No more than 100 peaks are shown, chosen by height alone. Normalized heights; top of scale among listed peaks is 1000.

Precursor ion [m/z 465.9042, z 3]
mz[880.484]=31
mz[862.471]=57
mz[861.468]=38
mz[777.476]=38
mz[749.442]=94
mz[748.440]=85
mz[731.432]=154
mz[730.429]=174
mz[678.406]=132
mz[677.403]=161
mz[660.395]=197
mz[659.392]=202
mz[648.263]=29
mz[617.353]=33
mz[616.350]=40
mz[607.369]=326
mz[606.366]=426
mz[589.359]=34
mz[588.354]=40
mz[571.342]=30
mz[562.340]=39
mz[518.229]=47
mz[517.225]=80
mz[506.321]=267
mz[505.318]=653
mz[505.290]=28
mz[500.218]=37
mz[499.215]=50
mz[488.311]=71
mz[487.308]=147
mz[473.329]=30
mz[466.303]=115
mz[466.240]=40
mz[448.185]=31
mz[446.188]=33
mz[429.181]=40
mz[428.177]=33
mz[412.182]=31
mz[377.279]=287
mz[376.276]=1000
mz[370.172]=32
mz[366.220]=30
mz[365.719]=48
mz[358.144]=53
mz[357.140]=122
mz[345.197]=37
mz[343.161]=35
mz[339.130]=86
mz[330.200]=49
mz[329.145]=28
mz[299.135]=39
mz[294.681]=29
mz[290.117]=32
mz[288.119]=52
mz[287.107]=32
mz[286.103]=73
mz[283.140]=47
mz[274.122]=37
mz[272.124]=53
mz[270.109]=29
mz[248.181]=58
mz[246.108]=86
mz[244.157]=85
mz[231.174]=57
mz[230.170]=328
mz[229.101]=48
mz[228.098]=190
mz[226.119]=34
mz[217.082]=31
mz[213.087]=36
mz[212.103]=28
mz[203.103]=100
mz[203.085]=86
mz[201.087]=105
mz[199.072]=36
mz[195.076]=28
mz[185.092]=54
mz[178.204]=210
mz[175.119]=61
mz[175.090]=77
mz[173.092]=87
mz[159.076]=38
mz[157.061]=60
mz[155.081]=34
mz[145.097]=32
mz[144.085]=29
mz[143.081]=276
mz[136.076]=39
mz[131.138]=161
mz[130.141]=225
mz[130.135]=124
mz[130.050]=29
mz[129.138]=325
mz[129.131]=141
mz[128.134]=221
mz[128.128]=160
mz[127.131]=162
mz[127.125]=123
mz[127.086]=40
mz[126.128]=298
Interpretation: AAESSAMAATEK(+229.16)
Est. probability: 99%
Calculated mass: 1394.6914 Da; Cleavages seen: 9 of 11; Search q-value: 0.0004; Protein's organism: Mus musculus; Order not shown by the fragments: none
Peak assignments: 126.128 (tag reporter) | 127.125 (tag reporter) | 127.131 (tag reporter) | 128.128 (tag reporter) | 128.134 (tag reporter) | 129.131 (tag reporter) | 129.138 (tag reporter) | 130.135 (tag reporter) | 130.141 (tag reporter) | 131.138 (tag reporter) | 143.081 (b2) | 144.085 (b2 isotope) | 145.097 (int. AT-CO) | 155.081 (int. AT-H2O) | 159.076 (int. SA) | 173.092 (int. AT) | 175.090 (int. AM-CO) | 199.072 (int. ES-H2O) | 201.087 (int. AE) | 203.085 (int. AM) | 217.082 (int. ES) | 228.098 (int. SSA-H2O) | 229.101 (int. SSA-H2O isotope) | 230.170 (intact tag) | 231.174 (intact tag isotope) | 244.157 (y2-H2O++) | 246.108 (int. SSA) | 270.109 (int. AES-H2O) | 272.124 (b3) | 274.122 (int. AMA) | 288.119 (int. AES) | 290.117 (int. SAM) | 294.681 (y3-H2O++) | 330.200 (y4-H2O++) | 365.719 (y5-H2O++) | 366.220 (y5-H2O++ isotope) | 376.276 (y1) | 377.279 (y1 isotope) | 428.177 (b5-H2O) | 446.188 (b5) | 487.308 (y2-H2O) | 488.311 (y2-H2O isotope) | 499.215 (b6-H2O) | 505.318 (y2) | 506.321 (y2 isotope) | 517.225 (b6) | 518.229 (b6 isotope) | 588.354 (y3-H2O) | 606.366 (y3) | 607.369 (y3 isotope) | 648.263 (b7) | 659.392 (y4-H2O) | 677.403 (y4) | 678.406 (y4 isotope) | 730.429 (y5-H2O) | 731.432 (y5-H2O isotope) | 748.440 (y5) | 861.468 (y6-H2O)

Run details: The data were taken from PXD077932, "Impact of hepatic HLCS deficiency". This one is from Mus musculus. Proteins were cut into peptides with trypsin. Fragmentation was carried out by HCD, with Orbitrap Fusion Lumos as the instrument.